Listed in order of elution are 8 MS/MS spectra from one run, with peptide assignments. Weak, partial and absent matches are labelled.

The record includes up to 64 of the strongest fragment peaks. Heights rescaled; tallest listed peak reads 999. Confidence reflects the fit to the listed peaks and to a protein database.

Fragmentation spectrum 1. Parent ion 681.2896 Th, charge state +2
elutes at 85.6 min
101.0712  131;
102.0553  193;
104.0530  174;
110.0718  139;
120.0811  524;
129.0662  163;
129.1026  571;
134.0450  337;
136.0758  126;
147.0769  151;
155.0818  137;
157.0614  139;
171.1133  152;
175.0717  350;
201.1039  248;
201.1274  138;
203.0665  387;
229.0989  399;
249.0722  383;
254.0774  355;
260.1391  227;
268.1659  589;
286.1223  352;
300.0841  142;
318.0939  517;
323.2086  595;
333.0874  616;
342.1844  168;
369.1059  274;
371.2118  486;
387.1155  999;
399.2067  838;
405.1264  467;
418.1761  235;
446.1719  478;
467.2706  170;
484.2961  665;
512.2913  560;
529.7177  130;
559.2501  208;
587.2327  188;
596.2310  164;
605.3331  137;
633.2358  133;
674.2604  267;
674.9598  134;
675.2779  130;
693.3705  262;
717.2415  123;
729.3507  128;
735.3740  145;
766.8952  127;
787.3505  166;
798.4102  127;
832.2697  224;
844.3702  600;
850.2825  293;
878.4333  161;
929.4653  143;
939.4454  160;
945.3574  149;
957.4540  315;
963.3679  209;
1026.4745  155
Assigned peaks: y1 +D 134.0450, y2 +D 249.0722, y3 +S(-h2o) 318.0939, y4 +S 405.1264, y6 +DL 633.2358, y8 +GC(cam) 850.2825, y9 +I 963.3679, b2 +LG 171.1133, b3 +P 268.1659, b4 +M 399.2067, b5 +I 512.2913, b7 +GC(cam) 729.3507, b8 +D 844.3702, b9 +L 957.4540, y3-H2O 300.0841, y4-H2O 387.1155, y9-H2O 945.3574, b9-H2O 939.4454, b10-H2O 1026.4745, a4 371.2118, a5 484.2961, a9 929.4653, int(SS(-h2o)-CO) 129.0662, int(GP) 155.0818, int(SS(-h2o)) 157.0614, int(PM-CO) 201.1039, int(PM) 229.0989, int(GPM) 286.1223, int(GC(cam)D) 333.0874, int(PMI) 342.1844, int(IGC(cam)D) 446.1719, int(PMIGC(cam)D) 674.2604, imm. M 104.0530
Possible identities:
- LGPMIGC(cam)DLSS(-h2o)DD [85%]

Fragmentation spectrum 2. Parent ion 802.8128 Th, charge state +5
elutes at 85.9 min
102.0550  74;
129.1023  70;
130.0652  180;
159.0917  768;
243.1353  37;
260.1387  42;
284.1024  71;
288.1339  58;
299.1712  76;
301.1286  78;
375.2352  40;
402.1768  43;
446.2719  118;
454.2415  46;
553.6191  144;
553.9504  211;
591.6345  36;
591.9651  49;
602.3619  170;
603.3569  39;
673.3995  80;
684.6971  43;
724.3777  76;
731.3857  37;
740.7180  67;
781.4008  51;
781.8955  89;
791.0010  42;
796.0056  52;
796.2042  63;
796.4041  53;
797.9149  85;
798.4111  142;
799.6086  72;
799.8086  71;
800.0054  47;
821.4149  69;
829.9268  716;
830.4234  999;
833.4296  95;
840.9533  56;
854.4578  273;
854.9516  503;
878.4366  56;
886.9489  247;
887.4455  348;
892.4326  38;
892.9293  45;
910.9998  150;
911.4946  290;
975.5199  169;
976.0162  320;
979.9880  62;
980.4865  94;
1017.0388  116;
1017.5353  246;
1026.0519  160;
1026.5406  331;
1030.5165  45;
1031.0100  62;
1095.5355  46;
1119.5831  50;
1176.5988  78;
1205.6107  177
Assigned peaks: y3 +LSR 375.2352, y4 +A 446.2719, y6 +GV 602.3619, y7 +A 673.3995, y8 +C(cam) 833.4296, y11 +PFQ 1205.6107, y13^2 +NK 724.3777, y14^2 +N 781.4008, y15^2 +P 829.9268, y15^3 553.6191, y16^2 +N 886.9489, y16^3 591.6345, y17^2 +W 979.9880, y18^2 +T 1030.5165, b3 +LNA 299.1712, b15^2 798.4111, b16^2 +L 854.9516, b17^2 +I 911.4946, b18^2 +E 976.0162, b19^2 +T 1026.5406, b19^3 684.6971, b20^2 +W 1119.5831, b21^2 +N 1176.5988, y15-NH3^2 821.4149, y16-NH3^2 878.4366, b19-H2O^2 1017.5353, int(IE) 243.1353, int(TW-CO) 260.1387, int(TW) 288.1339, int(WN) 301.1286, int(TWN) 402.1768, int(PNNK) 454.2415, imm. E 102.0550, imm. W 159.0917, y15^3 isotope 553.9504, y16^3 isotope 591.9651, y14^2 isotope 781.8955, y15^2 isotope 830.4234, y16^2 isotope 887.4455, y17^2 isotope 980.4865, y18^2 isotope 1031.0100
Possible identities:
- LNALKPDN(deam)RIESEGGLIETWNPNNKPFQC(cam)AGVALSR [40%]
- LNALKPDNRIESEGGLIETWN(deam)PNNKPFQC(cam)AGVALSR [15%]
- LN(deam)ALKPDNRIESEGGLIETWNPNNKPFQC(cam)AGVALSR [5%]
The site of the modification is ambiguous.

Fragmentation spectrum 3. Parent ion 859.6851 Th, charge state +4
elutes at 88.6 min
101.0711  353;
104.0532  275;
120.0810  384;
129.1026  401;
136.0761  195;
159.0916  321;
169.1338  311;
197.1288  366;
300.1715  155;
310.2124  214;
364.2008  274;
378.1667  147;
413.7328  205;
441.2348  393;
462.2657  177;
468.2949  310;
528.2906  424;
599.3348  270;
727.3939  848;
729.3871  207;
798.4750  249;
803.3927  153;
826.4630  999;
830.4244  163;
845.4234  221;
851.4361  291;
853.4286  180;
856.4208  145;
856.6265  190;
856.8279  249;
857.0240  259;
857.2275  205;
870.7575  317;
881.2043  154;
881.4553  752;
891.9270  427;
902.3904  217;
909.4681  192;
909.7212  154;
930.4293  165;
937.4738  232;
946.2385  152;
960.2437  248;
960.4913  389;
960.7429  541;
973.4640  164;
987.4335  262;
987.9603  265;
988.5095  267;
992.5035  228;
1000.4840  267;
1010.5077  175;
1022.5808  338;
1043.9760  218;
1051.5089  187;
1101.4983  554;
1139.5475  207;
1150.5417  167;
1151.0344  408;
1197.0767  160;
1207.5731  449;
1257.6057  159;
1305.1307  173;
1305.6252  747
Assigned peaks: y16^2 987.4335, y17^2 +L 1043.9760, y18^2 +D 1101.4983, y19^2 +V 1151.0344, y20^2 +L 1207.5731, y22^2 +PV 1305.6252, y22^3 870.7575, b4 468.2949, b5 +M 599.3348, b5^2 300.1715, b6 +Q 727.3939, b6^2 364.2008, b7 +V 826.4630, b7^2 413.7328, b8^2 +P 462.2657, b9 +V 1022.5808, b22^3 853.4286, y1-H2O 129.1026, int(PVL) 310.2124, imm. Q 101.0711, imm. M 104.0532, imm. Y 136.0761, imm. W 159.0916
Possible identities:
- RTPLMQVPVLVDLN(deam)GNHLWVNC(cam)EQHYSSK [40%]
- RTPLMQVPVLVDLNGN(deam)HLWVNC(cam)EQHYSSK [15%]
- RTPLMQVPVLVDLNGNHLWVN(deam)C(cam)EQHYSSK [10%]
The site of the modification is ambiguous.

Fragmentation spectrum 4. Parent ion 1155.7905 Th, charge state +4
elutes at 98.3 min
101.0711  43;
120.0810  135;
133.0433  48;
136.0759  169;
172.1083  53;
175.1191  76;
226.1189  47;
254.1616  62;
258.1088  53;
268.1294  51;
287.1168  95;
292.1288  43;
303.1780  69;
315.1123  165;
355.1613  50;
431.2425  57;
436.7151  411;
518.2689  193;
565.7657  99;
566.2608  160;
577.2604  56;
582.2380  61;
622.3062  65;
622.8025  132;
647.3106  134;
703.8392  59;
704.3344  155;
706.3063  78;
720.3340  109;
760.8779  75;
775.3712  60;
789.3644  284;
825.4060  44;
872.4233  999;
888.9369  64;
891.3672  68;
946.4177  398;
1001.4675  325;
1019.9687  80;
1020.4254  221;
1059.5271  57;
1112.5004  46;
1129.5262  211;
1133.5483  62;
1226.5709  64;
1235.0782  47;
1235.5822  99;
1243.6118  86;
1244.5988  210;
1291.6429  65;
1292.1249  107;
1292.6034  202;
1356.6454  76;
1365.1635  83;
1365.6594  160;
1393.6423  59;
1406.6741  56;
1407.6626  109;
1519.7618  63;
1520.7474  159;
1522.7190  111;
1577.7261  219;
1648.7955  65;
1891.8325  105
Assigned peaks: y1 +R 175.1191, y2 +Q 303.1780, y3 +Q 431.2425, y4 +S 518.2689, y5 +E 647.3106, y6 +Q 775.3712, y7 +P 872.4233, y7^2 436.7151, y8 +E 1001.4675, y9 +Q 1129.5262, y10 +Y 1292.6034, y11 +T 1393.6423, y13 +PS 1577.7261, y13^2 789.3644, y16 +PGC(cam) 1891.8325, y16^2 946.4177, y17^2 +F 1019.9687, b2 +RP 254.1616, b6 720.3340, b10^2 566.2608, b11 +I 1244.5988, b11^2 622.8025, b12 +Y 1407.6626, b12^2 704.3344, b13 +I 1520.7474, b13^2 760.8779, b14 +Q 1648.7955, b15^2 +Q 888.9369, b19^2 1059.5271, b22^2 +FGM(ox) 1235.0782, b23^2 +I 1291.6429, b24^2 +F 1365.1635, y9-NH3 1112.5004, b11-H2O 1226.5709, b24-NH3^2 1356.6454, int(PQ) 226.1189, int(QE) 258.1088, int(YQ) 292.1288, int(PGC(cam)) 315.1123, int(PQE) 355.1613, int(PSTYQ) 577.2604, int(PSTYQE) 706.3063, imm. Q 101.0711, imm. F 120.0810, imm. C(cam) 133.0433, imm. Y 136.0759, b22^2 isotope 1235.5822, b24^2 isotope 1365.6594
Possible identities:
- RPSYTN(deam)GPQEIYIQQGNGIFGM(ox)IFPGC(cam)PSTYQEPQESQQR [98%]

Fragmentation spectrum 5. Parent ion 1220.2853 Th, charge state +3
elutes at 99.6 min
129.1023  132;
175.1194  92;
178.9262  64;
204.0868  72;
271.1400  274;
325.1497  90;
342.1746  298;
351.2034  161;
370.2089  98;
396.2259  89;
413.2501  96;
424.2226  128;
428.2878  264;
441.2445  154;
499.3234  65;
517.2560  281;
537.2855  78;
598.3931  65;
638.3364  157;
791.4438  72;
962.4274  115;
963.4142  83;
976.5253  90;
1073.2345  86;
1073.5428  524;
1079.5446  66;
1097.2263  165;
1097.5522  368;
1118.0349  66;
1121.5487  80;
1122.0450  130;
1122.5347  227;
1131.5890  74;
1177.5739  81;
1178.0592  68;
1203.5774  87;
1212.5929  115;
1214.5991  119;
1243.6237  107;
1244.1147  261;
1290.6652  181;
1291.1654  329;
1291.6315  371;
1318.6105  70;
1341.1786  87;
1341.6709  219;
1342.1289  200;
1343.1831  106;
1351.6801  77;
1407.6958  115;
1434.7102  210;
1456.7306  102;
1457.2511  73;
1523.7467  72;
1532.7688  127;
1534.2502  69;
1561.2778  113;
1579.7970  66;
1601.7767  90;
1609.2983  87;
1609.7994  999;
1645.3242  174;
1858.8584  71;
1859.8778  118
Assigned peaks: y1 +R 175.1194, y4 +PMN 517.2560, y8 962.4274, y11 +QN(deam)L 1318.6105, y16 1859.8778, y20^2 1122.0450, y23^2 +PIQ 1291.1654, y24^2 +T 1341.6709, y25^2 +W 1434.7102, y27^2 +PV 1532.7688, y28^2 +G 1561.2778, y29^2 +P 1609.7994, y30^2 +A 1645.3242, b3 +VNG 271.1400, b4 +V 370.2089, b5 +A 441.2445, b9 791.4438, y21-NH3^2 1177.5739, y27-H2O^2 1523.7467, b5-NH3 424.2226, precursor-NH3^3 1214.5991, int(PGPV) 351.2034, int(PGPVW) 537.2855, int(PGPVWT) 638.3364
Possible identities:
- VNGVAPGPVWTPIQPASKPAEMIQN(deam)LGC(cam)EVPMNR [65%]
- VNGVAPGPVWTPIQPASKPAEMIQ(deam)NLGC(cam)EVPMNR [20%]
The site of the modification is ambiguous.

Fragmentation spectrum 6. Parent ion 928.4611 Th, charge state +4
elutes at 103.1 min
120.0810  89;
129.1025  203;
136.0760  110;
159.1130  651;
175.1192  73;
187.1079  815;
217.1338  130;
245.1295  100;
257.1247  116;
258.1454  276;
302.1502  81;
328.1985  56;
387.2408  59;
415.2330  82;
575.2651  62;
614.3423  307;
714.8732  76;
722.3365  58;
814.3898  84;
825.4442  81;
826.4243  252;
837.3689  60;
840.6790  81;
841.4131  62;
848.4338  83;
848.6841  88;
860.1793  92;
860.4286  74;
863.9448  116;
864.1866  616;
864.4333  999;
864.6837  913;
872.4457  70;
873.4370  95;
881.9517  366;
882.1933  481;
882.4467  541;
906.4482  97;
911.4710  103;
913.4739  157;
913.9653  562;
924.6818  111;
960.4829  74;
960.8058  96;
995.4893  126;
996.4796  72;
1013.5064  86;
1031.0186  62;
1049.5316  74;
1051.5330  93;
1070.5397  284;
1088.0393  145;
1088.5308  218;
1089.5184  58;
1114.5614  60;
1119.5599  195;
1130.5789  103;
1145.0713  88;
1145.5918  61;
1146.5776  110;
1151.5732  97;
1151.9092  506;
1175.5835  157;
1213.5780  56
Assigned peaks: y1 +R 175.1192, y5 614.3423, y7 +PN(deam) 826.4243, y12^2 714.8732, y16^2 913.9653, y17^2 +Y 995.4893, y18^2 +A 1031.0186, y19^2 +N 1088.0393, y26^3 1013.5064, y30^3 1151.5732, b2 +SV 187.1079, b3 +A 258.1454, y9-H2O 1051.5330, b8-H2O 814.3898, a2 159.1130, int(PFG) 302.1502, int(VAPF) 415.2330, int(PFGLC(cam)) 575.2651, int(PFGLC(cam)F) 722.3365, imm. F 120.0810, imm. Y 136.0760, y30^3 isotope 1151.9092
Possible identities:
- SVAPFGLC(cam)FNSNKINAYPSVDLVM(ox)DKPN(deam)GPVWR isolated at M+1 [40%]
- SVAPFGLC(cam)FNSNKIN(deam)AYPSVDLVM(ox)DKPN(deam)GPVWR [35%]
- SVAPFGLC(cam)FNSN(deam)KINAYPSVDLVM(ox)DKPN(deam)GPVWR [5%]
- SVAPFGLC(cam)FN(deam)SNKINAYPSVDLVM(ox)DKPN(deam)GPVWR [5%]

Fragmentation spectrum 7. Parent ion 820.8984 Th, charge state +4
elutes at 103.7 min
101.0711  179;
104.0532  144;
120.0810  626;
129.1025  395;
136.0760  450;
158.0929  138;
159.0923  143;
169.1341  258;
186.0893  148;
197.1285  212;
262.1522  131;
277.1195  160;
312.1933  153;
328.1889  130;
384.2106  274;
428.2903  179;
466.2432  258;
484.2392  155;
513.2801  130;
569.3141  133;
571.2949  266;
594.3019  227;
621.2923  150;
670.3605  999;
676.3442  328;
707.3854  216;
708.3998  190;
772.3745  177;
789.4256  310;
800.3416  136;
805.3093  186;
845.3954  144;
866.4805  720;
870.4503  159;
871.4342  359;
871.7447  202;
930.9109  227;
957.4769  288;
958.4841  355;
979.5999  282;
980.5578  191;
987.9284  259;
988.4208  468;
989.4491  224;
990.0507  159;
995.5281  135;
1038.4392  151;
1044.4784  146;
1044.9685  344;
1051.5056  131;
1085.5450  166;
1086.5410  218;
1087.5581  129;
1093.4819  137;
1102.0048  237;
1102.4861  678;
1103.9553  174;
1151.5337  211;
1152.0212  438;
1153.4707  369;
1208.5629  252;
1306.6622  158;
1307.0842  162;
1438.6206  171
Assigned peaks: y4 484.2392, y5 +H 621.2923, y8 +C(cam)EQ 1038.4392, y9 +N(deam) 1153.4707, y11 +WV 1438.6206, y15^2 930.9109, y16^2 +N 987.9284, y17^2 +L 1044.4784, y18^2 +D 1102.0048, y19^2 +V 1151.5337, b3 +TPL 312.1933, b5 +MQ 571.2949, b6 +V 670.3605, b8 +PV 866.4805, y1-H2O 129.1025, y18-NH3^2 1093.4819, int(LVD) 328.1889, int(PLMQV) 569.3141, imm. Q 101.0711, imm. M 104.0532, imm. Y 136.0760, imm. W 159.0923
Possible identities:
- TPLMQVPVLVDLNGN(deam)HLWVN(deam)C(cam)EQHYSSK [65%]
- TPLMQVPVLVDLN(deam)GNHLWVN(deam)C(cam)EQHYSSK [20%]
The site of the modification is ambiguous.

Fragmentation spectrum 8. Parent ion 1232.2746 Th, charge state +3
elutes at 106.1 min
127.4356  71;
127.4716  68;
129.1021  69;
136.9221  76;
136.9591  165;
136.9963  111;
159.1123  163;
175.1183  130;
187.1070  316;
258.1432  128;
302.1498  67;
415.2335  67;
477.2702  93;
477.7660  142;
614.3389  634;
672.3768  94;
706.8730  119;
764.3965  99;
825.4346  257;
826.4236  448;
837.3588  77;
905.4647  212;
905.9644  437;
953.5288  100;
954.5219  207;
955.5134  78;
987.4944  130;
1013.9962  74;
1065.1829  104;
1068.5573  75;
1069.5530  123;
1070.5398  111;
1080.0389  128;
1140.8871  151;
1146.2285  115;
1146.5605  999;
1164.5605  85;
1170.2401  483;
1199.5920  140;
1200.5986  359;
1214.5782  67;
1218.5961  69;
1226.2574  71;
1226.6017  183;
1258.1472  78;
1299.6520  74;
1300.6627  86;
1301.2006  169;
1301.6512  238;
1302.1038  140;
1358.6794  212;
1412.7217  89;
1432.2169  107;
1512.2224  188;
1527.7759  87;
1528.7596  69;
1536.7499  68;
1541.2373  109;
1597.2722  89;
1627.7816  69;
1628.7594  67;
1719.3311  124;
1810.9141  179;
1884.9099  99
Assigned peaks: y1 +R 175.1183, y5 614.3389, y7 +PN(deam) 826.4236, y8 +K 954.5219, y8^2 477.7660, y9 +D 1069.5530, y10 +M 1200.5986, y11 +V 1299.6520, y12 +L 1412.7217, y12^2 706.8730, y13 +D 1527.7759, y13^2 764.3965, y16 +PSV 1810.9141, y16^2 905.9644, y17^2 +Y 987.4944, y19^2 +NA 1080.0389, y22^2 +N(deam)KI 1258.1472, y23^2 +S 1301.6512, y24^2 +N 1358.6794, y25^2 +F 1432.2169, y26^2 +C(cam) 1512.2224, y28^2 +GL 1597.2722, y30^2 +PF 1719.3311, y30^3 1146.5605, y31^3 +A 1170.2401, b2 +SV 187.1070, b3 +A 258.1432, b7 672.3768, b14 1536.7499, b17 +NAY 1884.9099, b28^2 1541.2373, y18-H2O^2 1013.9962, a2 159.1123, precursor-H2O^3 1226.2574, precursor-NH3^3 1226.6017, int(PFG) 302.1498, int(VAPF) 415.2335, y11 isotope 1300.6627
Possible identities:
- SVAPFGLC(cam)FNSN(deam)KINAYPSVDLVMDKPN(deam)GPVWR [90%]

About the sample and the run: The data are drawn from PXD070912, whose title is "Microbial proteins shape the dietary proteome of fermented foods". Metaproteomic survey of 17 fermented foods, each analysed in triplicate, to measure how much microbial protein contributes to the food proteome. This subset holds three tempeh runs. Sample details: material: tempeh; extract: SDS lysate, S-Trap tryptic peptides. Proteins were proteolysed with trypsin. The peptide ions were fragmented by HCD; the mass spectrometer was Orbitrap Exploris 480.